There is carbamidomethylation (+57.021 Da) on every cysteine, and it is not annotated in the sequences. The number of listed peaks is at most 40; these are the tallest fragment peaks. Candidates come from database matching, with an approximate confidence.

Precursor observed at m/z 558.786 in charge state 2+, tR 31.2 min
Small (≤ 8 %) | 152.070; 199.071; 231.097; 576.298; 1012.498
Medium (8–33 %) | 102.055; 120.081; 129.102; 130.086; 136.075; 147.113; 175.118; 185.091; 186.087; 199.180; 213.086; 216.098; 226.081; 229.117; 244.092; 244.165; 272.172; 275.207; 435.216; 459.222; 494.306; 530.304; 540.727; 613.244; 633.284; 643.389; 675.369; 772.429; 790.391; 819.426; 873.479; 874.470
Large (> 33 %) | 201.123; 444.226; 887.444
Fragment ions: y8 = 873.479 | y5 = 530.304 | y6 = 643.389 | y1 = 175.118 | b2 = 244.092 | y7 = 772.429 | immonium E = 102.055 | a2 = 216.098 | b2-H2O = 226.081
Peptide candidates:
1. NETEIGQAVR - very strong, 98%
Formula: C45H77N15O18
Monoisotopic mass: 1115.5571 Da
Bond coverage: 5 of 9
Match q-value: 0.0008
Protein match: NADP-dependent oxidoreductase domain-containing protein (AXG93_2490s1130, A0A176W6H3)
Location: 66-75
Protein's organism: Marchantia polymorpha
Observed mass: 1115.557 Da
Further peaks fit a co-eluting peptide: DLPDVEGDKK, 2+, precursor 558.28. Ions: y1 = 147.113 | b2 = 229.117 | y2 = 275.207 | y5 = 576.298 | y6 = 675.369 | y7 = 790.391 | y8 = 887.444

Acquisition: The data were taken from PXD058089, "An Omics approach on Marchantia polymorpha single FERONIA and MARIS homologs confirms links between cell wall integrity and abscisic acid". The sample analysed here came from Marchantia polymorpha. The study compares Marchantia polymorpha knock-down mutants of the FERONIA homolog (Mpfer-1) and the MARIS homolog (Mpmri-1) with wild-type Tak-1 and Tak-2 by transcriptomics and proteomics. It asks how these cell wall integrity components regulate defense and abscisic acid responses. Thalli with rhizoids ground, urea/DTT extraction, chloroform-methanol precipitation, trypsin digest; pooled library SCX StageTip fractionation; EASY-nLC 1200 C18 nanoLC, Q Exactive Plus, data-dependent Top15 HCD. Experimental condition: run type: fraction series; material: thallus with rhizoids; pooled conditions: Tak-1, Tak-2, Mpfer-1, Mpmri-1; extract: strong cation exchange fractionation; fraction: SCX fraction 5. Protease for the digest: trypsin. Data were collected with HCD fragmentation on Q Exactive Plus.